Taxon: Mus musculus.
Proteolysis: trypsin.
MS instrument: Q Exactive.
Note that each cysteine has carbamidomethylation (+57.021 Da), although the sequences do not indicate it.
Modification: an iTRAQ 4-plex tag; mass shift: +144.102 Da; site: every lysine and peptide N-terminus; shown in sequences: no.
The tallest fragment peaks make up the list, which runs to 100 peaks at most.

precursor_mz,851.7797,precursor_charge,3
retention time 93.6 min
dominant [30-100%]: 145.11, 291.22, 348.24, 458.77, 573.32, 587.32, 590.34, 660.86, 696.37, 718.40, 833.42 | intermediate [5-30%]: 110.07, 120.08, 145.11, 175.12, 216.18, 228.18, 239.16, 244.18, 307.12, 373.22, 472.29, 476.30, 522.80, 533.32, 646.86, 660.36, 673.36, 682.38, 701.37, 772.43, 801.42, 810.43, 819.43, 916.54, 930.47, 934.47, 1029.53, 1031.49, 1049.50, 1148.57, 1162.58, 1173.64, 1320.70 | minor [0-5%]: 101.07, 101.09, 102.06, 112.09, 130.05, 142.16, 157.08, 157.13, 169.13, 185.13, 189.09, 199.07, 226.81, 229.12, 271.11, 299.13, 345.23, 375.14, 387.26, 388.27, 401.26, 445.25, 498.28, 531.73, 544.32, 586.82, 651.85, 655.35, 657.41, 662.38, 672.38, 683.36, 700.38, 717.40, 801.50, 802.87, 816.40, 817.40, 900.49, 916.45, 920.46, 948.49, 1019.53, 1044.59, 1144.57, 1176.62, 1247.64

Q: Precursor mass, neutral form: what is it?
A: 2552.317 Da, where the mass equals 3 times (m/z − 1.00728).

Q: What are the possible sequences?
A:
1) VEVGKDQEFAIDTN(deam)GAGGQGK [99%]

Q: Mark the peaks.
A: 718.40 = y7, 587.32 = b8 2+, 348.24 = y2, 660.86 = b9 2+, 696.37 = b10 2+, 145.11 = cleaved tag, 458.77 = b6 2+, 590.34 = y5, 833.42 = y8, 291.22 = y1, 533.32 = y4, 522.80 = b7 2+, 373.22 = b2, 934.47 = y9, 1049.50 = y10, 244.18 = b1, 472.29 = b3, 916.54 = b6, 216.18 = a1, 120.08 = imm. F, 701.37 = y7-NH3, 810.43 = b12 2+, 801.42 = b12-H2O 2+, 1320.70 = b9, 1031.49 = y10-H2O, 476.30 = y3, 1173.64 = b8, 1162.58 = y11, 916.45 = y9-H2O, 345.23 = a2, 1044.59 = b7, 544.32 = VGKD internal, 651.85 = b9-H2O 2+, 1144.57 = y11-H2O, 445.25 = GKD internal, 801.50 = b5, 101.07 = imm. Q, 185.13 = AI internal, 157.13 = AI-CO internal, 816.40 = y8-NH3, 102.06 = imm. E, 401.26 = b5 2+, 229.12 = EV internal

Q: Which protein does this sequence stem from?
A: Filamin-B (Flnb, Q80X90), residues 956 to 976.

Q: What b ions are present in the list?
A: b1, b2, b3, b5, b6, b7, b8, b9, b10 and b12.

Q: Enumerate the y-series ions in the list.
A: y1, y2, y3, y4, y5, y7, y8, y9, y10 and y11.

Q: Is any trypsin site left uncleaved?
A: 1 skipped, after K5.